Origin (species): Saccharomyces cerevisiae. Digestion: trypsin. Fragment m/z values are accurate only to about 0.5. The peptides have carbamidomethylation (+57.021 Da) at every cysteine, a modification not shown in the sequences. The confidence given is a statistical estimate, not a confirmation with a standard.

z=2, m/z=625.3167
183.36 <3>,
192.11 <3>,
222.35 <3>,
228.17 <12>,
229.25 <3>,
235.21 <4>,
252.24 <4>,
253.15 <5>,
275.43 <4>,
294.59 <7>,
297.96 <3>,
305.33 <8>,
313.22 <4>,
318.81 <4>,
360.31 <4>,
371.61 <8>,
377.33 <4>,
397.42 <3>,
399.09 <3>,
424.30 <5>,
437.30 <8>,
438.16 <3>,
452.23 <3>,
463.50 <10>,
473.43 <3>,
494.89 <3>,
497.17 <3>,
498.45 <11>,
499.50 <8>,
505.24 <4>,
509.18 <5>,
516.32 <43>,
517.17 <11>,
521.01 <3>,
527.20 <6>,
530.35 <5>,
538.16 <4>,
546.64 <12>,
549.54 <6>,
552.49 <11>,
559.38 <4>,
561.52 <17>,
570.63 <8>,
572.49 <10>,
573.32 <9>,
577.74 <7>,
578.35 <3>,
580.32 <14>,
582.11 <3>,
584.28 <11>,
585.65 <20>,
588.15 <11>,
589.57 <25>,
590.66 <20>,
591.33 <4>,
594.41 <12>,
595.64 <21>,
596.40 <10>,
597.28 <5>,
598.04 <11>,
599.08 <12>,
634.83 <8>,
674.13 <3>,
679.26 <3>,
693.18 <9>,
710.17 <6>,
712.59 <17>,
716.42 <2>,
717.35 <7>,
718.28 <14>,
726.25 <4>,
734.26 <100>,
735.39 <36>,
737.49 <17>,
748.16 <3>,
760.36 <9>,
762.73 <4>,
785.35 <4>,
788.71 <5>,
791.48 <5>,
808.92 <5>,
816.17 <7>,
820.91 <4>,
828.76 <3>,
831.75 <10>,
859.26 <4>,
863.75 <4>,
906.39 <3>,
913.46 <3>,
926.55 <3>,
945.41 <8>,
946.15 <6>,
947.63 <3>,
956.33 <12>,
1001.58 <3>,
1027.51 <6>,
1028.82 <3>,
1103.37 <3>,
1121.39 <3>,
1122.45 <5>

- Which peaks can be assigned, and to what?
  305.33 y_3; 516.32 y_5; 517.17 y_5 M+1; 552.49 b_10(2+); 716.42 b_6-18; 717.35 b_6-17; 734.26 b_6; 735.39 b_6 M+1; 945.41 b_8; 956.33 y_9; 1103.37 b_10

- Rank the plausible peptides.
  {"HRPEVDPNTGK": "95%"}

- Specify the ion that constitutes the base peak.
  That's b_6 at m/z 734.26, in other words the first 6 residues (HRPEVD), charge 1+.

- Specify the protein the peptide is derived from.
  NAD(+) kinase (UTR1, P21373), residues 277 to 287.

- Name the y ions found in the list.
  y3, y5 and y9.

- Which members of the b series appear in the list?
  b6, b8 and b10.